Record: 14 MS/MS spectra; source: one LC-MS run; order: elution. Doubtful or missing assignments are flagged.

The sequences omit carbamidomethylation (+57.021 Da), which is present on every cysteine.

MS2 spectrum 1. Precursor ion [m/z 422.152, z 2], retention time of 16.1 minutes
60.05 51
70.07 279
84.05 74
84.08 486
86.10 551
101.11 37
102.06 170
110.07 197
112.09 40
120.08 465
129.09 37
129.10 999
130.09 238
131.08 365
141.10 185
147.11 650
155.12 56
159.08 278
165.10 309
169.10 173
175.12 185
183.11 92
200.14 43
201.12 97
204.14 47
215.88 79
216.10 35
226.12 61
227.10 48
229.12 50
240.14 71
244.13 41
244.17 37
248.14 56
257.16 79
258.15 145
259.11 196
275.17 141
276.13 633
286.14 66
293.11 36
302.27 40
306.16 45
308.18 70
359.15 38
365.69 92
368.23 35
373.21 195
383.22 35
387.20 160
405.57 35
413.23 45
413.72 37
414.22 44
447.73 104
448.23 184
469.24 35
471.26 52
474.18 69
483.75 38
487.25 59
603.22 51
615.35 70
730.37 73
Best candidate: no peptide assigned
Seems to contain ions of: LDKNPEK (2+), giving y1 147.11, b2 229.12, y3 373.21, b4 471.26, y4 487.25, y5 615.35, y6 730.37

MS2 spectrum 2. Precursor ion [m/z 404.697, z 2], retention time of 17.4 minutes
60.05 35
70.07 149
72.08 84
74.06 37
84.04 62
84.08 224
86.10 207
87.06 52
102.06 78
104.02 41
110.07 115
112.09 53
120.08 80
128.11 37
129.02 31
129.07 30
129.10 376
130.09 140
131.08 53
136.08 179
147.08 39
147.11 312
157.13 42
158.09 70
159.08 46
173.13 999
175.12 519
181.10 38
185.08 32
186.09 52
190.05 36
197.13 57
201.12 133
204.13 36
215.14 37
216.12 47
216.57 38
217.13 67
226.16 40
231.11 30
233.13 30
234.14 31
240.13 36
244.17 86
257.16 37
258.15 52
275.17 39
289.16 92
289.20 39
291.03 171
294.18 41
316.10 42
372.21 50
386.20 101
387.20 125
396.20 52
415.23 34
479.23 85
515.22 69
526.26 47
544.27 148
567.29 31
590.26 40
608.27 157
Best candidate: SIEGM(ox)QK (0.70)
Peak labels:
* 60.05 = a1
* 84.04 = imm(E-H2O)
* 84.08 = imm(K-NH3)
* 86.10 = imm(L/I)
* 102.06 = imm(E)
* 129.10 = y1-H2O
* 130.09 = y1-NH3
* 147.11 = y1
* 173.13 = a2
* 201.12 = b2
* 257.16 = y2-H2O
* 258.15 = y2-NH3
* 275.17 = y2
* 415.23 = y4-CH4SO
* 479.23 = y4
* 544.27 = y5-CH4SO
* 590.26 = y5-H2O
* 608.27 = y5

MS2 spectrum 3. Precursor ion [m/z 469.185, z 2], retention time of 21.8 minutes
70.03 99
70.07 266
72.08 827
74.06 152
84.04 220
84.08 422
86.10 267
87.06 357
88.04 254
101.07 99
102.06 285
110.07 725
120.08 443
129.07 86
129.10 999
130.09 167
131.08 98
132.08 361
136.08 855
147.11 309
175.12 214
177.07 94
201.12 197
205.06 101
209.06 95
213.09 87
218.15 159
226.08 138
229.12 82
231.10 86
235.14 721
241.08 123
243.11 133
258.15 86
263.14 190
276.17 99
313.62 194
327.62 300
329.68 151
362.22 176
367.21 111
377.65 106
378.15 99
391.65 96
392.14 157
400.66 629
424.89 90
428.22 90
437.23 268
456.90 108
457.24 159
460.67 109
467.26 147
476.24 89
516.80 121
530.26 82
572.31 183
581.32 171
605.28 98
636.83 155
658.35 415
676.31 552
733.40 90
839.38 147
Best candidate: unidentified

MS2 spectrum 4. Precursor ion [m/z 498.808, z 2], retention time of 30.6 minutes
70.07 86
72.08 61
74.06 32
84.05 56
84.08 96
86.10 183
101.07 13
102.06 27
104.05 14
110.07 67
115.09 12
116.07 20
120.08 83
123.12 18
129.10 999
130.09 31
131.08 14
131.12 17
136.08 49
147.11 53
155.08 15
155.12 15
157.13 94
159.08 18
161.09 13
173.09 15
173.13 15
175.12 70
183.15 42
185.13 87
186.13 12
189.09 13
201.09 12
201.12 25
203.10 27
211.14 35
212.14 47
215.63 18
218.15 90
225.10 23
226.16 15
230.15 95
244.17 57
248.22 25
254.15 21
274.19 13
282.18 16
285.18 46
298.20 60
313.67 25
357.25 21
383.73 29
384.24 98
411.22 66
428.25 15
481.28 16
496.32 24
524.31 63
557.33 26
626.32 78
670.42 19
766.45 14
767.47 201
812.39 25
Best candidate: TKPLAELPK (0.95)
Calculated monoisotopic mass: 995.6015 Da; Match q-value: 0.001
Peak labels:
* 70.07 = imm(P)
* 74.06 = a1
* 84.05 = imm(E-H2O)
* 84.08 = imm(K-NH3)
* 86.10 = imm(L/I)
* 102.06 = imm(E)
* 129.10 = y1-H2O
* 130.09 = y1-NH3
* 147.11 = y1
* 212.14 = b2-H2O
* 226.16 = y2-H2O
* 230.15 = b2
* 244.17 = y2
* 282.18 = PLA internal
* 357.25 = y3
* 384.24 = y7++
* 411.22 = PLAE internal
* 524.31 = PLAEL internal
* 557.33 = y5
* 670.42 = y6
* 767.47 = y7

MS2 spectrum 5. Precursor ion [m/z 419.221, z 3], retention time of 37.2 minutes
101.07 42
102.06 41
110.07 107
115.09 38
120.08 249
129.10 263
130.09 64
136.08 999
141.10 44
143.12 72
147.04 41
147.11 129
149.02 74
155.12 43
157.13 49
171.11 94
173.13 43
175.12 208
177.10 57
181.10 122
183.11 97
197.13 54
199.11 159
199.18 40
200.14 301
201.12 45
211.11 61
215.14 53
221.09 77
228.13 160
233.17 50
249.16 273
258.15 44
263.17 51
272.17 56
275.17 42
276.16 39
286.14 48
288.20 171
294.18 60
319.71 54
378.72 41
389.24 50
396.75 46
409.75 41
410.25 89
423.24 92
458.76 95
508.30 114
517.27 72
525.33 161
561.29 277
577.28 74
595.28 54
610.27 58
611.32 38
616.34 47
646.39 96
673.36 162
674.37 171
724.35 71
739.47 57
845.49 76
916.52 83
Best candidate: NIGIM(ox)AHIDAGK (0.45)
Peak labels:
* 110.07 = imm(H)
* 129.10 = y1-H2O
* 130.09 = y1-NH3
* 147.11 = y1
* 200.14 = a2
* 211.11 = b2-NH3
* 228.13 = b2
* 258.15 = y3-NH3
* 275.17 = y3

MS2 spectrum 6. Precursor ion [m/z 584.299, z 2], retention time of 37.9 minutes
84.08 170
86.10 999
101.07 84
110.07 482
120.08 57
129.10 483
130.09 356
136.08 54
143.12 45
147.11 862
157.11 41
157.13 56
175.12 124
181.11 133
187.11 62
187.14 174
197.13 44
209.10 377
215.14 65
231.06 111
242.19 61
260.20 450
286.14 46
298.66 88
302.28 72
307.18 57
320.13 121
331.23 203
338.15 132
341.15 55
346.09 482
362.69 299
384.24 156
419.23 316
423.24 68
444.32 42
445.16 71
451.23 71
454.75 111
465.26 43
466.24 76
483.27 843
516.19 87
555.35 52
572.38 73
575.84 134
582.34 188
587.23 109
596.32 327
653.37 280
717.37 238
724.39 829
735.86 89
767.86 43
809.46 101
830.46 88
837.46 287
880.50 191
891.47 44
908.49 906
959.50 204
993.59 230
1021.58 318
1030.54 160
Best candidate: HAELPNPSFR (0.85)
Calculated monoisotopic mass: 1166.5833 Da; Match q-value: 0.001
Peak labels:
* 86.10 = imm(L/I)
* 110.07 = imm(H)
* 120.08 = imm(F)
* 157.11 = y1-H2O
* 175.12 = y1
* 181.11 = a2
* 209.10 = b2
* 320.13 = b3-H2O
* 338.15 = b3
* 423.24 = a4
* 451.23 = b4
* 717.37 = y6
* 830.46 = y7
* 959.50 = y8
* 1030.54 = y9
Apparently also in the isolation window: RLNPDQLAIK (2+), giving y1 147.11, y2 260.20, y3 331.23, b3 384.24, y4 444.32, y5 572.38, b5 596.32, b7 837.46, b8 908.49, b9 1021.58

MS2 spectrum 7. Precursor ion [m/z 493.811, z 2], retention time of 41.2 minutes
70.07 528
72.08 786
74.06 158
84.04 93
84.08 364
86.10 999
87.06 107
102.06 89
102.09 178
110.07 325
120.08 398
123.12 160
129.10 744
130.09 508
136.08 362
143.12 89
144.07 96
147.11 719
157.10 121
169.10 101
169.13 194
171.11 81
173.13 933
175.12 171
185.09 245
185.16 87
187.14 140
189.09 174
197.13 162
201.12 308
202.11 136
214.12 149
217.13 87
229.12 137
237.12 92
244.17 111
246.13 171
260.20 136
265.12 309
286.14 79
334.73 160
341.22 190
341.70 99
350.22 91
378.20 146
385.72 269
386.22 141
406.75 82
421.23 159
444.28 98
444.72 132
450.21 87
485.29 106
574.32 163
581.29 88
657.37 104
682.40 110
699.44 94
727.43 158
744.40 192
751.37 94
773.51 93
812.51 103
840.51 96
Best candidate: VNFRPILK (0.40)
Peak labels:
* 70.07 = imm(P)
* 72.08 = imm(V)
* 84.08 = imm(K-NH3)
* 86.10 = imm(L/I)
* 87.06 = imm(N)
* 120.08 = imm(F)
* 129.10 = y1-H2O
* 130.09 = y1-NH3
* 147.11 = y1
* 214.12 = b2
* 260.20 = y2
* 444.28 = y7++
* 699.44 = a6
* 727.43 = b6
* 773.51 = y6
* 812.51 = a7
* 840.51 = b7

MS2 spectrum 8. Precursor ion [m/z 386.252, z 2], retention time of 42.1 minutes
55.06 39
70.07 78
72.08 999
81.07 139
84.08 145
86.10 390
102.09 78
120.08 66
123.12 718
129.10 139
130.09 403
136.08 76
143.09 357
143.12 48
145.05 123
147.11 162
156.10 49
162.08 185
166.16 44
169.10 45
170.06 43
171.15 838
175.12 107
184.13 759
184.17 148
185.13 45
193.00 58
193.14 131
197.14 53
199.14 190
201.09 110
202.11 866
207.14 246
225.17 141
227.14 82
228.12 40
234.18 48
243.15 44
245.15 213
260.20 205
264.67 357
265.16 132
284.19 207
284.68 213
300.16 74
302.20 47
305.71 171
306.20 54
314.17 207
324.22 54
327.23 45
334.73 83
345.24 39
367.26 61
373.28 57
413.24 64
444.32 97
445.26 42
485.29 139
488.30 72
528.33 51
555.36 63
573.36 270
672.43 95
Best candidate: VVEALLK (0.95)
Calculated monoisotopic mass: 770.4902 Da; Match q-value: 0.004
Peak labels:
* 72.08 = imm(V)
* 84.08 = imm(K-NH3)
* 86.10 = imm(L/I)
* 129.10 = y1-H2O
* 130.09 = y1-NH3
* 147.11 = y1
* 171.15 = a2
* 199.14 = b2
* 260.20 = y2
* 300.16 = VEA internal
* 314.17 = EAL internal
* 373.28 = y3
* 413.24 = VEAL internal
* 444.32 = y4
* 555.36 = y5-H2O
* 573.36 = y5
* 672.43 = y6

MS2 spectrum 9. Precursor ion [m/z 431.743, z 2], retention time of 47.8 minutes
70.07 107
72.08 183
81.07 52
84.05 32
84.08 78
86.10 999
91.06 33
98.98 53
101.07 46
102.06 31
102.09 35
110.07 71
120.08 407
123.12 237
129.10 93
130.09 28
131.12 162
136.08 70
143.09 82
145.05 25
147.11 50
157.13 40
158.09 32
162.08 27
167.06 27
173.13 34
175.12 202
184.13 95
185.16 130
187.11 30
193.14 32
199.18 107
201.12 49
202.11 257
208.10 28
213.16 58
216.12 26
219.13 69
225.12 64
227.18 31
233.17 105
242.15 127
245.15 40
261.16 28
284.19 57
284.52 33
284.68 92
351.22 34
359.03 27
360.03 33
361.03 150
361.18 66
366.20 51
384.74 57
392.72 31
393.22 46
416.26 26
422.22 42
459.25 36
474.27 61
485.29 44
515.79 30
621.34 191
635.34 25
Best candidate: LQFLGER (0.50)
Peak labels:
* 84.05 = imm(E-H2O)
* 86.10 = imm(L/I)
* 101.07 = imm(Q)
* 102.06 = imm(E)
* 120.08 = imm(F)
* 158.09 = y1-NH3
* 175.12 = y1
* 225.12 = b2-NH3
* 242.15 = b2
* 361.18 = y3
* 366.20 = y6-H2O++
* 474.27 = y4
* 621.34 = y5

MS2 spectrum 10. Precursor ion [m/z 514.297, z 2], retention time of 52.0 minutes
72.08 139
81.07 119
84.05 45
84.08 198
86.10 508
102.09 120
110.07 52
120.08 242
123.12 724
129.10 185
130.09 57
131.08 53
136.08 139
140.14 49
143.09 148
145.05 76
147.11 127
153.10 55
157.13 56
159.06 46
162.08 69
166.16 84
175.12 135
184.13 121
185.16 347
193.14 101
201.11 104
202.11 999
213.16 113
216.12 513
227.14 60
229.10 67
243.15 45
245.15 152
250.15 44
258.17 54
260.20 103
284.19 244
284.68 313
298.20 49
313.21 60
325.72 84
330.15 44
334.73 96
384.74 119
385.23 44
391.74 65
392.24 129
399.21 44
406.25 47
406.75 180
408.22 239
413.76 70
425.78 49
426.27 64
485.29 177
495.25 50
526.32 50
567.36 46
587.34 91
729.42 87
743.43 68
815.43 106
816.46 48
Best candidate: IVPMTPELK (0.60)
Peak labels:
* 72.08 = imm(V)
* 84.05 = imm(E-H2O)
* 84.08 = imm(K-NH3)
* 86.10 = imm(L/I)
* 129.10 = y1-H2O
* 130.09 = y1-NH3
* 147.11 = y1
* 185.16 = a2
* 213.16 = b2
* 260.20 = y2
* 330.15 = PMT internal
* 399.21 = y7-H2O++
* 408.22 = y7++
* 587.34 = y5
* 815.43 = y7

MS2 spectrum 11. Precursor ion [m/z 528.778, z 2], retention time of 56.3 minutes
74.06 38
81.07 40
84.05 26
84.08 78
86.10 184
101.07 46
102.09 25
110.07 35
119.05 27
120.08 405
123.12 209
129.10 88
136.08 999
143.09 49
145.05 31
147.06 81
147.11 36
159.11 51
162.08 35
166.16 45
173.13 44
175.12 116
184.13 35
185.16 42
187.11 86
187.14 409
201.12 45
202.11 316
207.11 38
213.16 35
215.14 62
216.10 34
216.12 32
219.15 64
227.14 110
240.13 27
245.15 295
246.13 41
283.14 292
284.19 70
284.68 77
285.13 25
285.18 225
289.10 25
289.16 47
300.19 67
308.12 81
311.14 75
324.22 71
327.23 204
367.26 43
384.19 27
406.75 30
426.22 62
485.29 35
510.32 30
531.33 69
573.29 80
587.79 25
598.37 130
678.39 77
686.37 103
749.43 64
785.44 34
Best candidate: SGYAFGSLVR (0.55)
Peak labels:
* 86.10 = imm(L/I)
* 120.08 = imm(F)
* 136.08 = imm(Y)
* 175.12 = y1
* 300.19 = SLV internal
* 308.12 = b3
* 531.33 = y5
* 678.39 = y6
* 749.43 = y7

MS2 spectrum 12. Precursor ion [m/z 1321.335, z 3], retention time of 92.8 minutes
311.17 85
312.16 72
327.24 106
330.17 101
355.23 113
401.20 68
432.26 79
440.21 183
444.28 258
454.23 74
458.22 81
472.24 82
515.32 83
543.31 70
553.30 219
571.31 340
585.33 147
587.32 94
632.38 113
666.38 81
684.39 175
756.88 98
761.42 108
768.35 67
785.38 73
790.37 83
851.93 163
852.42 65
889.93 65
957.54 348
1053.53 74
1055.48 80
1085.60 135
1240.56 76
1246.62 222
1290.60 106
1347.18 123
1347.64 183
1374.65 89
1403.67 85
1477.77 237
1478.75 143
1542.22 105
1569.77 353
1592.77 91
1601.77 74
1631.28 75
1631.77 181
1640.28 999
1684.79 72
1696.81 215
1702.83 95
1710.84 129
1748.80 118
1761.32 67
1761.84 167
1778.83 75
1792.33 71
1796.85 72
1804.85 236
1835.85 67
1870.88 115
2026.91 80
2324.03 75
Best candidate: no reliable match

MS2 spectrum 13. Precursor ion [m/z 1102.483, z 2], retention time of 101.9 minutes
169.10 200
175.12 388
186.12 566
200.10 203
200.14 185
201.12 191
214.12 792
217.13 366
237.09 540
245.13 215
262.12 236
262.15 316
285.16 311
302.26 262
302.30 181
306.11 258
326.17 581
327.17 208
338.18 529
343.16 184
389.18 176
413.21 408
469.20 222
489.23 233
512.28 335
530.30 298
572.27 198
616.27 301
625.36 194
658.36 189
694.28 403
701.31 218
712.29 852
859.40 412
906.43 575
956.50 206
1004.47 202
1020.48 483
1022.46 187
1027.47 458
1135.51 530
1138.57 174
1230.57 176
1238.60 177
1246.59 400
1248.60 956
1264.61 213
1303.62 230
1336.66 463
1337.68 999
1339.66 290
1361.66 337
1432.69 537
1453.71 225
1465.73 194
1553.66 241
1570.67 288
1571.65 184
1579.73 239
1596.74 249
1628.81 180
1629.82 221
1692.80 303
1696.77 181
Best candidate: unknown

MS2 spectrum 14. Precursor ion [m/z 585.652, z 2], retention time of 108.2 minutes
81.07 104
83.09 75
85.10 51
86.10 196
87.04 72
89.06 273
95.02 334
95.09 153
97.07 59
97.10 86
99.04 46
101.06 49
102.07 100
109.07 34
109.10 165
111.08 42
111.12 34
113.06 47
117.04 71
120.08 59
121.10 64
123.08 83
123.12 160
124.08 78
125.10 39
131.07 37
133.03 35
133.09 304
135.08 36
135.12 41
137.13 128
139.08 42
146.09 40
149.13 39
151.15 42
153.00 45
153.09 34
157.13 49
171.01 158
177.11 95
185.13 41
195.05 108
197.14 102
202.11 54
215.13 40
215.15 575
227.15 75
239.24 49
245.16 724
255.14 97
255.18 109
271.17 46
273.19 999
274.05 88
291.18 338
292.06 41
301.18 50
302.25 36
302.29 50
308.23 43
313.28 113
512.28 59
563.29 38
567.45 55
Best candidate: no peptide assigned

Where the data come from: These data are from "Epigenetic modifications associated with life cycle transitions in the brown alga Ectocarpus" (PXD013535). Sample organism: Ectocarpus siliculosus. Sample details: strain: Ec32; material: histones from isolated nuclei; extract: acid-extracted histones, SDS-PAGE gel band, protease digest. The peptides result from digestion with trypsin. Spectra from Q Exactive HF-X, fragmentation method HCD.